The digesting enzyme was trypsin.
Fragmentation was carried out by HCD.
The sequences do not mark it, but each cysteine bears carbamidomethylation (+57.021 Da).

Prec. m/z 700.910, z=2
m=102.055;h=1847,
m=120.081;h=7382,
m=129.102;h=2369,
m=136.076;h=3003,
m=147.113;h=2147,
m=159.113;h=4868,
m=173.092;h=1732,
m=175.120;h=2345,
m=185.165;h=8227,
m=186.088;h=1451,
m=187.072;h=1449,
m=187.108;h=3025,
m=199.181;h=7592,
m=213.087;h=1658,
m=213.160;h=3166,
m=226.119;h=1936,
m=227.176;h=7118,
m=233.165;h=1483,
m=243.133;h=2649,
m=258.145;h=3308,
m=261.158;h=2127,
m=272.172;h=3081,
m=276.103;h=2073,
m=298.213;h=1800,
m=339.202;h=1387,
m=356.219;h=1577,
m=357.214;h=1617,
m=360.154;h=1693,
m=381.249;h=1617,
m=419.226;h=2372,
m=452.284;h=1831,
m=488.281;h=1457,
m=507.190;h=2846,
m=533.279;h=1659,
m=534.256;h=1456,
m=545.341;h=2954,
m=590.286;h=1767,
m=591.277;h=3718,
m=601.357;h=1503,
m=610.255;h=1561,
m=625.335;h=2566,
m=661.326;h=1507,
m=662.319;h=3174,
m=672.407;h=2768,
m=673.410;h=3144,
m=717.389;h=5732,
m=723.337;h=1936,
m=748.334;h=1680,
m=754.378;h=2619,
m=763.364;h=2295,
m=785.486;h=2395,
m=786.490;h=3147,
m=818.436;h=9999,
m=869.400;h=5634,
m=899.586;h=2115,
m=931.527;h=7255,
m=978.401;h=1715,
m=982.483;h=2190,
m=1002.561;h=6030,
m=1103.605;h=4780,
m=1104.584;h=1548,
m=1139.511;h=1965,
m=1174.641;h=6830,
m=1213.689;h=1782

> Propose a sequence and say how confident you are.
LLATALTGDLSGLR [0.99]

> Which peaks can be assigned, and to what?
y1 175.120 | a2 199.181 | b2 227.176 | b3 298.213 | int LATA 357.214 | b4-H2O 381.249 | b5-H2O 452.284 | y5 545.341 | y7 717.389 | y8 818.436 | y9 931.527 | y10 1002.561 | y11 1103.605 | y12 1174.641
Another precursor seems to contribute: SVANELLALGNVAK, charge 2, m/z 699.90; its peaks: y1 147.113 | b2 187.108 | b3 258.145 | y5 488.281 | y7 672.407 | y8 785.486